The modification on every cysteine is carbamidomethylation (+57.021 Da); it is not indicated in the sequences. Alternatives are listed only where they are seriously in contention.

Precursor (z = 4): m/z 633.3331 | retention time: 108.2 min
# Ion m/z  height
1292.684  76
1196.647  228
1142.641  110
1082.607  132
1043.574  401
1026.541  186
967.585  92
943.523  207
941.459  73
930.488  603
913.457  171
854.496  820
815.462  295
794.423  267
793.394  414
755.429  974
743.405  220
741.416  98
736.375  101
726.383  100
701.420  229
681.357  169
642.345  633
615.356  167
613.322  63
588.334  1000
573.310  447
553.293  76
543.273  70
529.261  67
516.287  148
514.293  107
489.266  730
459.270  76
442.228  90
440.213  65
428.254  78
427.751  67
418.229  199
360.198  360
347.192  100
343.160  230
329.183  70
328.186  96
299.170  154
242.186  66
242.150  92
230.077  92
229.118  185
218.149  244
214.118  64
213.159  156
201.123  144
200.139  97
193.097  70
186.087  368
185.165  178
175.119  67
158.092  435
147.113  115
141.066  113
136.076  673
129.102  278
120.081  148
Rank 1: NAIDLGEFIHKPVGFVGYGGVGGAR
Confidence: 90%
Precursor error: -3.8 ppm; Share of listed intensity explained: 24%; Backbone bonds with an ion: 10 of 24; Neutral mass: 2529.303 Da; Order not fixed by the main ion series: N1-A2, D4-K11, P12-V16, G22-A24
Explained peaks: immonium Y = 136.076; y7+ = 573.310; a2+ = 158.092; y9+ = 793.394; b2+ = 186.087; y4+ = 360.198; b3+ = 299.170; immonium F = 120.081; y6+ = 516.287; y8+ = 736.375; y14+ = 1292.684; y5+ = 459.270; y1+ = 175.119; GGV internal = 214.118
Looks chimeric with: IKADDVIVIDNLVAAEAK (3+), giving y1+ = 147.113; y2+ = 218.149; b2+ = 242.186; y3+ = 347.192; y4+ = 418.229; y5+ = 489.266; b5+ = 543.273; y6+ = 588.334; b6+ = 642.345; y7+ = 701.420; b7+ = 755.429; y8+ = 815.462; b8+ = 854.496; y9+ = 930.488; b9+ = 967.585; y10+ = 1043.574; b10+ = 1082.607; y11+ = 1142.641; b11+ = 1196.647

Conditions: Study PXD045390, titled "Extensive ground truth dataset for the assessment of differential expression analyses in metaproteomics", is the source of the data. Digestion enzyme: trypsin. The measurements used Orbitrap Exploris 480 as the mass spectrometer and HCD for fragmentation.